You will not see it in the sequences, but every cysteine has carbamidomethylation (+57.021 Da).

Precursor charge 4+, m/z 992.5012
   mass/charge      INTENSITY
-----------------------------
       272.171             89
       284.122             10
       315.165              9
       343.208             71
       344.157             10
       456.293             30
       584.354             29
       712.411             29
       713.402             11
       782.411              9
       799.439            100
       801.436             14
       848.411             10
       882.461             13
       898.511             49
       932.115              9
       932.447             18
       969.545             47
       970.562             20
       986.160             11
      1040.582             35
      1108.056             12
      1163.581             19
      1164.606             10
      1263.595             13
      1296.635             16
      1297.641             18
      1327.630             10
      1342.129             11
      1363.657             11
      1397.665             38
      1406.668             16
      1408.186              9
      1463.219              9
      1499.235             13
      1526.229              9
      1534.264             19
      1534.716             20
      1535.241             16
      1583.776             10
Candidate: KAPGQLECETAIAALNSCLRDLDQASLAAVSQQLAPR selected as M+1
Estimated confidence: about even
Other candidates: KAPGQLECETAIAALN(deam)SCLRDLDQASLAAVSQQLAPR (less likely); KAPGQLECETAIAALNSCLRDLDQ(deam)ASLAAVSQQLAPR (less likely); KAPGQ(deam)LECETAIAALNSCLRDLDQASLAAVSQQLAPR (less likely)
Source protein: Talin-1 (TLN1, Q9Y490); Precursor neutral mass: 3965.976 Da (M+1 peak)
Assignments (best match):
m/z 272.17: y2+
m/z 343.21: y3+
m/z 456.29: y4+
m/z 584.35: y5+
m/z 712.41: y6+
m/z 799.44: y7+
m/z 898.51: y8+
m/z 969.55: y9+
m/z 1040.58: y10+
m/z 1363.66: b25++
m/z 1499.24: b28++
m/z 782.41: y7-NH3+
m/z 1526.23: b29-NH3++
m/z 315.17: LNS internal
m/z 344.16: SQQ internal

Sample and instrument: This one is from Homo sapiens. Sample conditions: material: lung tissue; clinical group: lung adenocarcinoma tumor; method: nanoLC-MS/MS, Q Exactive Plus, data-dependent, label-free. The method of fragmentation was HCD.